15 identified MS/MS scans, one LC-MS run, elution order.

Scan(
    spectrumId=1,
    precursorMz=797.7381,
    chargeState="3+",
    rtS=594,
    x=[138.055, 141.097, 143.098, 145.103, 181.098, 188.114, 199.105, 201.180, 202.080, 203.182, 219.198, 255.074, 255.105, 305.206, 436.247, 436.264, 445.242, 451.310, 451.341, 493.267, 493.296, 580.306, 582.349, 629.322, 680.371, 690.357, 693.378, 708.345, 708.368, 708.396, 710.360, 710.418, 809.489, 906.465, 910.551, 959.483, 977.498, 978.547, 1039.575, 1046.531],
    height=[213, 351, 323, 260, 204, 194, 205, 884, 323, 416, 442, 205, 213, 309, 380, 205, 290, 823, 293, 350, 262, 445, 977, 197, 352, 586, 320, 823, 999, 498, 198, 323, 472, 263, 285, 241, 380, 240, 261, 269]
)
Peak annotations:
| m/z | ion |
|---|---|
| 181.098 | internal PT-H2O |
| 199.105 | internal PT |
| 202.080 | internal SN |
| 436.247 | b_1 |
| 451.310 | y_1 |
| 493.267 | b_2 |
| 580.306 | b_3 |
| 582.349 | y_2 |
| 680.371 | a_4 |
| 690.357 | b_4-H2O |
| 693.378 | y_3-NH3 |
| 708.368 | b_4 |
| 710.418 | y_3 |
| 809.489 | y_4 |
| 906.465 | b_6 |
| 910.551 | y_5 |
| 959.483 | b_7-H2O |
| 977.498 | b_7 |
| 1039.575 | y_6 |
| 1046.531 | b_8-H2O |
Ranking:
#1 [iTRAQ8plex]-MGSQPTASNSSETVQMK[iTRAQ8plex] [almost certain, 99%]
Matched intensity: 55%

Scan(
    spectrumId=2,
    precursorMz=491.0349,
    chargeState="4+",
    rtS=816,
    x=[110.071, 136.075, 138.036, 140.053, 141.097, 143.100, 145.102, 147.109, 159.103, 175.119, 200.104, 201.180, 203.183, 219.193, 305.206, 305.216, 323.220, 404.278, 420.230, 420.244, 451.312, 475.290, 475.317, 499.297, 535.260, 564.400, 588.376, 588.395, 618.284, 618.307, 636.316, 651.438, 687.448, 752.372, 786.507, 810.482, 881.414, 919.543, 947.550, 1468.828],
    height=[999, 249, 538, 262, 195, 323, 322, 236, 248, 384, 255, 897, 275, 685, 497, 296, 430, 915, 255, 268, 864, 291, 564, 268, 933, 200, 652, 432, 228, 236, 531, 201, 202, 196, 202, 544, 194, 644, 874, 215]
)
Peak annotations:
| m/z | ion |
|---|---|
| 110.071 | imm H |
| 420.244 | b_1 |
| 451.312 | y_1 |
| 535.260 | b_2 |
| 588.376 | y_2 |
| 618.307 | b_3-H2O |
| 636.316 | b_3 |
| 687.448 | y_3 |
| 786.507 | y_4 |
Ranking:
#1 [iTRAQ8plex]-DDTVAQQIVVHK[iTRAQ8plex] [almost certain, 99%]
Matched intensity: 29%

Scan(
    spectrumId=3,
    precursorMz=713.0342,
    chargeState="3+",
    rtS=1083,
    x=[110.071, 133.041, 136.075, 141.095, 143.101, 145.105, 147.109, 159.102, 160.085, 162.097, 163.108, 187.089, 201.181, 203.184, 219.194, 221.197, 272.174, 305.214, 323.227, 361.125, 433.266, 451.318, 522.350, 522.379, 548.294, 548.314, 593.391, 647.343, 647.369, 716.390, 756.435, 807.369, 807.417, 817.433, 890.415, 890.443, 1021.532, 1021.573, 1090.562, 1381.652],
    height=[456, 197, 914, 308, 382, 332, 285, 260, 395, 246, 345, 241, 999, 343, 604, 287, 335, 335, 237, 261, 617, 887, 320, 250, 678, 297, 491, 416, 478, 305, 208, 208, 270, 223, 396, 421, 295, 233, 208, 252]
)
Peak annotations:
| m/z | ion |
|---|---|
| 136.075 | imm Y |
| 305.214 | intact tag |
| 433.266 | b_1 |
| 451.318 | y_1 |
| 522.350 | y_2 |
| 548.294 | b_2 |
| 593.391 | y_3 |
| 647.369 | b_3 |
| 890.443 | b_5-H2O |
| 1021.532 | b_6 |
| 1381.652 | b_9 |
Ranking:
#1 [iTRAQ8plex]-QDVC[Carbamidomethyl]TLC[Carbamidomethyl]AEYAAK[iTRAQ8plex] [almost certain, 99%]
Matched intensity: 37%

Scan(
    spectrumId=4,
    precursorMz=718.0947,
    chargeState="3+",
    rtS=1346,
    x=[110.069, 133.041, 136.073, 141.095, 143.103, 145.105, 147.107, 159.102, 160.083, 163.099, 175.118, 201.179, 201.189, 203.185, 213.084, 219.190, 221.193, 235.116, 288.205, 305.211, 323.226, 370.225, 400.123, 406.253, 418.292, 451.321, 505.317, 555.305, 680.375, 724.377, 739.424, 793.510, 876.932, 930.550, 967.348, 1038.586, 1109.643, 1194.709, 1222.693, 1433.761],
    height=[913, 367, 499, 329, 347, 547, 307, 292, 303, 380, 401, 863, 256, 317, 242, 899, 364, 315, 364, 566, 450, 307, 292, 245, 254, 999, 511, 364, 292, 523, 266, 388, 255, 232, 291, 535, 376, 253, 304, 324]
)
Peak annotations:
| m/z | ion |
|---|---|
| 110.069 | imm H |
| 305.211 | intact tag |
| 370.225 | b_4^2 |
| 406.253 | b_1 |
| 451.321 | y_1 |
| 680.375 | b_10^2 |
| 793.510 | y_5 |
| 930.550 | y_6 |
| 1038.586 | b_7 |
| 1109.643 | b_8 |
| 1194.709 | a_9 |
| 1222.693 | b_9 |
Ranking:
#1 [iTRAQ8plex]-TVPHLADAIHAAVTK[iTRAQ8plex] [almost certain, 99%]
Matched intensity: 33%

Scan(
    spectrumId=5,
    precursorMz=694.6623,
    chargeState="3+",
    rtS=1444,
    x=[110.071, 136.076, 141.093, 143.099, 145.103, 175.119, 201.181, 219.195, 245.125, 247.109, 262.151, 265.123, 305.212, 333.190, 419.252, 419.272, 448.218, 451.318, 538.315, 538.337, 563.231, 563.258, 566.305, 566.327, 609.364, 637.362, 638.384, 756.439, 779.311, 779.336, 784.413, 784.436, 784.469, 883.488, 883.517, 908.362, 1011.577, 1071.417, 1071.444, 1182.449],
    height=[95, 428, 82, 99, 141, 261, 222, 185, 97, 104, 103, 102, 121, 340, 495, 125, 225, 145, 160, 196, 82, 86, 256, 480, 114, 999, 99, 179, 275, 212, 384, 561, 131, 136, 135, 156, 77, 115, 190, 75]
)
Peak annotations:
| m/z | ion |
|---|---|
| 136.076 | imm Y |
| 175.119 | y_1 |
| 245.125 | y_2-NH3 |
| 262.151 | y_2 |
| 305.212 | intact tag |
| 333.190 | y_3 |
| 419.252 | b_1 |
| 448.218 | y_4 |
| 538.337 | a_2 |
| 563.231 | y_5 |
| 566.327 | b_2 |
| 609.364 | a_3 |
| 637.362 | b_3 |
| 756.439 | a_4 |
| 779.311 | y_7 |
| 784.436 | b_4 |
| 883.488 | b_5 |
| 908.362 | y_8 |
| 1071.417 | y_9 |
| 1182.449 | y_10-NH3 |
Ranking:
#1 [iTRAQ8plex]-NFAFVQYESEDDASR [almost certain, 99%]
Matched intensity: 64%

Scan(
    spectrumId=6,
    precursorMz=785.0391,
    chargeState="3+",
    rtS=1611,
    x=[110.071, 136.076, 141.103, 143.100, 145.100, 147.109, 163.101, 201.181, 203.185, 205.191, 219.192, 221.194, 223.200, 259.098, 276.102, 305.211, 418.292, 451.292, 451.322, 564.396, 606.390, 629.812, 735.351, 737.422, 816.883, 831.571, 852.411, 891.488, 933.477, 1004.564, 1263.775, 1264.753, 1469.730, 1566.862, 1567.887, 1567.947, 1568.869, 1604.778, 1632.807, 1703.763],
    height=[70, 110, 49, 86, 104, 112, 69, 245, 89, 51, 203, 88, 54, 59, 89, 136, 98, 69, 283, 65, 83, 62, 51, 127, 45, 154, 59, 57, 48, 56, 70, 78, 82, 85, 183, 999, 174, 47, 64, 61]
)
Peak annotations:
| m/z | ion |
|---|---|
| 136.076 | imm Y |
| 276.102 | y_2 |
| 305.211 | intact tag |
| 629.812 | b_9^2 |
| 735.351 | b_11^2 |
| 816.883 | b_12^2 |
| 852.411 | b_13^2 |
| 1469.730 | b_11 |
| 1604.778 | a_12 |
| 1632.807 | b_12 |
Ranking:
#1 [iTRAQ8plex]-RGTFTC[Carbamidomethyl]SGSPNYAINFC[Carbamidomethyl]P [highly likely, 90%]
Matched intensity: 16%

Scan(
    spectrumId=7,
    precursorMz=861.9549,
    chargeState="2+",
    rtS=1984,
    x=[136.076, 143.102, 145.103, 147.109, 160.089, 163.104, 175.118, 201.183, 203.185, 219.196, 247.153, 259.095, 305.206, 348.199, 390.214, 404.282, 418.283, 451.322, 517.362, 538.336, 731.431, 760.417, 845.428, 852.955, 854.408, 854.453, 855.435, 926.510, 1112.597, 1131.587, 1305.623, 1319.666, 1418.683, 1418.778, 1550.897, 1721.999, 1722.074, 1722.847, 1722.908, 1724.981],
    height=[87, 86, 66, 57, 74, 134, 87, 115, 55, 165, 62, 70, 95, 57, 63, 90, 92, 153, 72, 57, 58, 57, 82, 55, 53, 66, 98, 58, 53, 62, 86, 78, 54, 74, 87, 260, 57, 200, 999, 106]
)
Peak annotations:
| m/z | ion |
|---|---|
| 175.118 | y_1 |
| 390.214 | y_3 |
| 404.282 | b_1 |
| 517.362 | b_2 |
| 852.955 | precursor-H2O^2 |
| 1722.908 | precursor |
Ranking:
#1 [iTRAQ8plex]-VLAMENELEQSR [highly likely, 90%]
Matched intensity: 31%

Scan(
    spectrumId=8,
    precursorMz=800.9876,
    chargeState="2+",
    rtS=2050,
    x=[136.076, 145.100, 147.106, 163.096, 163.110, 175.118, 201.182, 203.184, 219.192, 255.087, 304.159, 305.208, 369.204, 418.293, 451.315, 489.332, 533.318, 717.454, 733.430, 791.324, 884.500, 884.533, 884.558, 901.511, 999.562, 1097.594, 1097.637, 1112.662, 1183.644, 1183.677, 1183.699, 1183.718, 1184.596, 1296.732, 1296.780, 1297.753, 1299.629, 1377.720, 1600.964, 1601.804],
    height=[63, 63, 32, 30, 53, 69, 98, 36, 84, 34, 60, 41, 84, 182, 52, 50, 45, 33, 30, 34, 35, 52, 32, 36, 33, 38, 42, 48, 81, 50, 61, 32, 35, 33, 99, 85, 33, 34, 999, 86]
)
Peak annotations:
| m/z | ion |
|---|---|
| 175.118 | y_1 |
| 418.293 | b_1 |
| 489.332 | b_2 |
| 717.454 | b_4 |
| 884.533 | y_8 |
| 999.562 | y_9 |
| 1112.662 | y_10 |
| 1183.677 | y_11 |
| 1600.964 | precursor |
Ranking:
#1 [iTRAQ8plex]-LALDALVIQQGR [highly likely, 90%]
Matched intensity: 49%

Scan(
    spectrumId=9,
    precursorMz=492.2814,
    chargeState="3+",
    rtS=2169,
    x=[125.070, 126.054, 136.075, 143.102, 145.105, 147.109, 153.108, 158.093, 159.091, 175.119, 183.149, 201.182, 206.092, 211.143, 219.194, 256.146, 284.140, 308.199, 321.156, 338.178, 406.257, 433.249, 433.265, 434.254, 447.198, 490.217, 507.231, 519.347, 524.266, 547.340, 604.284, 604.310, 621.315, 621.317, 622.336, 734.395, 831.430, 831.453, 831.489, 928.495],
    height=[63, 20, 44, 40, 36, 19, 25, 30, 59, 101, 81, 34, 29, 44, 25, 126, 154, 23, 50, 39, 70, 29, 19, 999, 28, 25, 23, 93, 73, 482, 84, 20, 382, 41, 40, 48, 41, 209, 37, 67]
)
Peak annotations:
| m/z | ion |
|---|---|
| 136.075 | imm Y |
| 158.093 | y_1-NH3 |
| 159.091 | imm W |
| 175.119 | y_1 |
| 183.149 | internal IP-CO |
| 211.143 | internal IP |
| 256.146 | internal PW-CO |
| 284.140 | internal PW |
| 308.199 | internal IPP |
| 321.156 | y_2-NH3 |
| 338.178 | y_2 |
| 406.257 | a_1 |
| 434.254 | b_1 |
| 507.231 | y_3-NH3 |
| 519.347 | a_2 |
| 524.266 | y_3 |
| 547.340 | b_2 |
| 604.284 | y_4-NH3 |
| 621.315 | y_4 |
| 734.395 | y_5 |
| 831.453 | y_6 |
| 928.495 | y_7 |
Ranking:
#1 [iTRAQ8plex]-EIPPLPWYR [almost certain, 99%]
Matched intensity: 85%

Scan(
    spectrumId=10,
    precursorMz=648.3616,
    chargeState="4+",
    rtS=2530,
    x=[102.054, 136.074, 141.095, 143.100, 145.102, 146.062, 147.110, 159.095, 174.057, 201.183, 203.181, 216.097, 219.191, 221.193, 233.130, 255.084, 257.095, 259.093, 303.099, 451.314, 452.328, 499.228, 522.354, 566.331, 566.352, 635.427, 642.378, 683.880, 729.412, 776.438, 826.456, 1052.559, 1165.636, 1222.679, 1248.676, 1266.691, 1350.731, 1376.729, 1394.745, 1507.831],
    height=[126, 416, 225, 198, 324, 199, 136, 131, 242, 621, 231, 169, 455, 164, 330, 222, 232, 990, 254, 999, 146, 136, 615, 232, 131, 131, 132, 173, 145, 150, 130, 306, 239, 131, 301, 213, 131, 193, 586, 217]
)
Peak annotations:
| m/z | ion |
|---|---|
| 102.054 | imm E |
| 136.074 | imm Y |
| 451.314 | y_1 |
| 729.412 | y_3 |
| 826.456 | y_4 |
| 1052.559 | b_6 |
| 1165.636 | b_7 |
| 1248.676 | b_8-H2O |
| 1266.691 | b_8 |
| 1376.729 | b_9-H2O |
| 1394.745 | b_9 |
| 1507.831 | b_10 |
Ranking:
#1 [iTRAQ8plex]-SLDRFELTQLLSGPYDK[iTRAQ8plex] [almost certain, 99%]
Matched intensity: 35%

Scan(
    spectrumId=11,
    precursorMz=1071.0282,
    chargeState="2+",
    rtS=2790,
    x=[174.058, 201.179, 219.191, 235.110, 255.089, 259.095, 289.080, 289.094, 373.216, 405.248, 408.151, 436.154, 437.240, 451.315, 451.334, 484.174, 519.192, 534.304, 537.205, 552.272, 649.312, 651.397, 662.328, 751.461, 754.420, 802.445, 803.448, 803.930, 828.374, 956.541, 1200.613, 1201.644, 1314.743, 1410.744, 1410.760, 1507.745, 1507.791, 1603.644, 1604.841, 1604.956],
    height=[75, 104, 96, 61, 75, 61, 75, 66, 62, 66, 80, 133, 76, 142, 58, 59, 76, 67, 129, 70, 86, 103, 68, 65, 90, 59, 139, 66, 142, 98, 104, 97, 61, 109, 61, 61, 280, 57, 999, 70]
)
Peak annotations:
| m/z | ion |
|---|---|
| 174.058 | b_1 |
| 289.080 | b_2 |
| 405.248 | internal PPPI |
| 408.151 | a_3 |
| 436.154 | b_3 |
| 437.240 | internal PPIE |
| 451.315 | y_1 |
| 519.192 | b_4-H2O |
| 537.205 | b_4 |
| 651.397 | y_3 |
| 828.374 | b_7 |
| 956.541 | y_6 |
| 1200.613 | y_8 |
| 1410.744 | y_10 |
| 1507.791 | y_11 |
| 1604.841 | y_12 |
Ranking:
#1 [Acetyl]-MDFTPPPIEDGFTAEK[iTRAQ8plex] [almost certain, 99%]
Matched intensity: 60%

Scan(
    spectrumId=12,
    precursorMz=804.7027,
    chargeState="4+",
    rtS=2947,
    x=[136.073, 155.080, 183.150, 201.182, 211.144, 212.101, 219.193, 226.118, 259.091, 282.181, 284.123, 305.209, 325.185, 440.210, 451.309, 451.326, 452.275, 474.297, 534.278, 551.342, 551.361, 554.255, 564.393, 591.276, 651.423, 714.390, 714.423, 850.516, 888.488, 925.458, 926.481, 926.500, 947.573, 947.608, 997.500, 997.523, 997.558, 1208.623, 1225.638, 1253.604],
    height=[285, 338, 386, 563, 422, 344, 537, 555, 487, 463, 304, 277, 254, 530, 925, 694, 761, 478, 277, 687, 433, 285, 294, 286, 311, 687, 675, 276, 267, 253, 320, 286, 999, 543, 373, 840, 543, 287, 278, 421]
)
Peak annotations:
| m/z | ion |
|---|---|
| 136.073 | imm Y |
| 212.101 | internal PGG |
| 226.118 | internal APG |
| 282.181 | internal PLA |
| 284.123 | internal PDA |
| 305.209 | intact tag |
| 325.185 | internal NPL |
| 440.210 | internal IDNP |
| 451.326 | y_1 |
| 452.275 | b_1 |
| 474.297 | y_7^2 |
| 551.342 | b_2 |
| 554.255 | internal PGGIDN |
| 564.393 | y_2 |
| 651.423 | y_3 |
| 714.423 | b_3 |
| 850.516 | y_6 |
| 926.500 | b_5 |
| 947.573 | y_7 |
| 997.523 | b_6 |
| 1208.623 | b_9 |
Ranking:
#1 [iTRAQ8plex]-FVYPDAPGGIDNPLINPLAPGAASLK[iTRAQ8plex] [highly likely, 90%]
Matched intensity: 54%

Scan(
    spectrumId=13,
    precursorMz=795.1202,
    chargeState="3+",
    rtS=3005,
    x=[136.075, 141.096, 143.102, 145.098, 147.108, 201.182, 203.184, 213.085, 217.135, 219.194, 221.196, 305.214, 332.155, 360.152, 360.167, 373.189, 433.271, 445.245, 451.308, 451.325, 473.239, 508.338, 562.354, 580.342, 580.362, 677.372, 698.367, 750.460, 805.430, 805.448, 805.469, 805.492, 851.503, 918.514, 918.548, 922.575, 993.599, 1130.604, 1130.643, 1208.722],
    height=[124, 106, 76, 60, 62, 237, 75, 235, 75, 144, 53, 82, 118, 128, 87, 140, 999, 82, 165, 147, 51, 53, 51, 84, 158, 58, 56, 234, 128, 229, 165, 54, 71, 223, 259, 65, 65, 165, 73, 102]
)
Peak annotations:
| m/z | ion |
|---|---|
| 213.085 | internal PD |
| 305.214 | intact tag |
| 373.189 | internal PFQ |
| 433.271 | b_1 |
| 451.325 | y_1 |
| 473.239 | internal LPDF |
| 562.354 | y_2-H2O |
| 580.362 | y_2 |
| 750.460 | y_4 |
| 805.448 | b_4 |
| 851.503 | y_5 |
| 918.514 | y_14-H2O^2 |
| 918.548 | b_5 |
| 993.599 | y_7 |
| 1130.604 | b_7 |
Ranking:
#1 [iTRAQ8plex]-QPFQLPDFIAATGIEK[iTRAQ8plex] [almost certain, 99%]
Matched intensity: 56%

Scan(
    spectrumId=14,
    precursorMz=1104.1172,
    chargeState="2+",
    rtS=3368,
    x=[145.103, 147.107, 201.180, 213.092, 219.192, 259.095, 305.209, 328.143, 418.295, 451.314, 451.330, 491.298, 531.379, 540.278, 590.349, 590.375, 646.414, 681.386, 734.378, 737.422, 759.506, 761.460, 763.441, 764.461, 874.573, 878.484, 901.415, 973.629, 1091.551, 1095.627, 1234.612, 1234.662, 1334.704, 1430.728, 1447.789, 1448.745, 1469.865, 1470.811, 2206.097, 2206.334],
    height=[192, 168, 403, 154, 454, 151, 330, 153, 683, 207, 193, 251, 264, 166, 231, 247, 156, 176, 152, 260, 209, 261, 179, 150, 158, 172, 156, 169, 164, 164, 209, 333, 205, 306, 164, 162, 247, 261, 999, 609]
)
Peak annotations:
| m/z | ion |
|---|---|
| 305.209 | intact tag |
| 418.295 | b_1 |
| 531.379 | b_2 |
| 761.460 | b_4 |
| 763.441 | y_7 |
| 878.484 | y_8 |
| 973.629 | b_6 |
| 1234.612 | y_12 |
Ranking:
#1 [iTRAQ8plex]-LITELVGSPDDASLGFLR [highly likely, 90%]
Matched intensity: 22%

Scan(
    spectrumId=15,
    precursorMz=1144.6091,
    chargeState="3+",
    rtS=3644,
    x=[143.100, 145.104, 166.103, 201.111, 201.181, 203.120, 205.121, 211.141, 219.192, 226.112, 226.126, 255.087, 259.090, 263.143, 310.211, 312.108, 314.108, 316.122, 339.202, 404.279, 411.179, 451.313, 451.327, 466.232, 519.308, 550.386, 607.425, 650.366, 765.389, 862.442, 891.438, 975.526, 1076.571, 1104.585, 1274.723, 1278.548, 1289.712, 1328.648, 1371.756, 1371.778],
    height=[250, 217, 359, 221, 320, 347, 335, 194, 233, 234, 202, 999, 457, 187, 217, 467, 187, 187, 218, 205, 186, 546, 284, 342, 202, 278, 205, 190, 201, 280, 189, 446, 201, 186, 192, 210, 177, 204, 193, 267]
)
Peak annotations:
| m/z | ion |
|---|---|
| 404.279 | b_1 |
| 451.313 | y_1 |
| 519.308 | b_2 |
| 550.386 | y_2 |
| 862.442 | b_5 |
| 975.526 | b_6 |
| 1289.712 | b_9 |
Ranking:
#1 [iTRAQ8plex]-VDVDELQSVAQDWAVEAMPTFVFVK[iTRAQ8plex] [highly likely, 90%]
Matched intensity: 19%

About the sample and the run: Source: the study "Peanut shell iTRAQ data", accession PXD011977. The analysed material came from Arachis hypogaea. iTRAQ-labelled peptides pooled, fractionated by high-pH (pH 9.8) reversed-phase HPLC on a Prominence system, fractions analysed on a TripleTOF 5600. Experimental condition: run type: fraction series; material: shell; extract: high-pH reversed-phase peptide fraction; itraq channels: mixed treatment conditions. The digest was prepared with trypsin. The spectra were recorded on TripleTOF 5600.